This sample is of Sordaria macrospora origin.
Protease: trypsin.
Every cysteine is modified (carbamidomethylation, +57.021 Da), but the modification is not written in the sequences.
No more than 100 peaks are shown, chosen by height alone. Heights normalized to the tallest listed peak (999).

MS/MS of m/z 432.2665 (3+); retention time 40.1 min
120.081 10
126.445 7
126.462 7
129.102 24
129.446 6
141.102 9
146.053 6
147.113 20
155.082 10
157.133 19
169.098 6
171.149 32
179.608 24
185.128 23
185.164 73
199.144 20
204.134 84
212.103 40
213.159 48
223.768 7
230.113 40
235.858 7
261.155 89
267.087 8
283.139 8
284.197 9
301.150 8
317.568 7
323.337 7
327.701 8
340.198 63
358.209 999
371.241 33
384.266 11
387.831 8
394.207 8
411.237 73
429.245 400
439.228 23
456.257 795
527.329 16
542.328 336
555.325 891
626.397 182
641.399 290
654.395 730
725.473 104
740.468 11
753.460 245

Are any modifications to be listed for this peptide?
No modifications to list.

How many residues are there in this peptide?
A total of 13 residues.

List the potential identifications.
RLADVVVIAPGGK, high

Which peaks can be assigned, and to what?
129.102 is y1-H2O; 141.102 is internal AP-CO; 147.113 is y1; 155.082 is internal PG; 157.133 is internal LA-CO; 169.098 is internal AP; 171.149 is internal VV-CO; 179.608 is y4²⁺; 185.128 is internal LA; 185.164 is internal VI-CO; 199.144 is internal VV; 204.134 is y2; 212.103 is internal PGG; 213.159 is internal VI; 261.155 is y3; 283.139 is internal APGG; 284.197 is internal VIA; 327.701 is b6²⁺; 340.198 is y4-H2O; 358.209 is y4; 429.245 is y5; 439.228 is b4-NH3; 456.257 is b4; 527.329 is a5; 542.328 is y6; 555.325 is b5; 626.397 is a6; 641.399 is y7; 654.395 is b6; 740.468 is y8; 753.460 is b7

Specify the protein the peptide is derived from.
Amine oxidase (SMACR_00731, A0A8S9A3S4), residues 64 to 76.

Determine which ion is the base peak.
The m/z 358.209 peak is y4, meaning the last 4 residues (PGGK), charge 1+.